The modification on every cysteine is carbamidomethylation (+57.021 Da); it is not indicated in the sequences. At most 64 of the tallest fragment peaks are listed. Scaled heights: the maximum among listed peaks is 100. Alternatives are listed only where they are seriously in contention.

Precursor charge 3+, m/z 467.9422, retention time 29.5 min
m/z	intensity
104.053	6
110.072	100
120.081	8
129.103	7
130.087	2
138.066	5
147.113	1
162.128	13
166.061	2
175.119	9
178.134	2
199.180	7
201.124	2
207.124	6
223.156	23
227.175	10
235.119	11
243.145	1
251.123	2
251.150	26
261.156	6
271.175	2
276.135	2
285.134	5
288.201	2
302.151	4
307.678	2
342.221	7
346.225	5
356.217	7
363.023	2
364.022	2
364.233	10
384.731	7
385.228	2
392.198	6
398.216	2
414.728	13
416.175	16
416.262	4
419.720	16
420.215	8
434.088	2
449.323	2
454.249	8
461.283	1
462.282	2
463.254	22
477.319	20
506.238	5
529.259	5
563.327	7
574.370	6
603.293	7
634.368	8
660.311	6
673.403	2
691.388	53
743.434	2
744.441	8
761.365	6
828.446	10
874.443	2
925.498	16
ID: HLLIPHGAFQIR (prob. 0.99)
Mods: none
Precursor error: +0.5 ppm
Bonds covered: 10 of 11
Protein match: RNA ligase 1 (RLIG1, Q8N999)
Position in protein: 216-227
Measured neutral mass: 1400.805 Da
Peaks accounted for:
110.072: imm H
120.081: imm F
175.119: y1+
199.180: internal LL-CO
207.124: internal PH-CO
223.156: a2+
227.175: internal LL
235.119: internal PH
251.150: b2+
271.175: y2-NH3+
276.135: internal FQ
288.201: y2+
346.225: b3-H2O+
356.217: b6++
364.233: b3+
384.731: b7++
414.728: y7++
416.262: y3+
449.323: a4+
463.254: y8++
477.319: b4+
563.327: y4+
574.370: b5+
634.368: y5+
691.388: y6+
828.446: y7+
925.498: y8+

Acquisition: Organism: Homo sapiens. Deep proteome profiling of two hepatocellular carcinoma cell lines, Hep3B and MHCC97H, for the Chinese Human Proteome Project covering chromosomes 1, 8 and 20. Each cell line lysate was digested and separated into 24 fractions, and each was analysed in two technical replicates. Sample details: run type: fraction series; strain: Hep3B; material: cells; health: hepatocellular carcinoma; method: Q Exactive, data-dependent LC-MS/MS; fraction: fraction 19. The spectra were recorded with HCD fragmentation.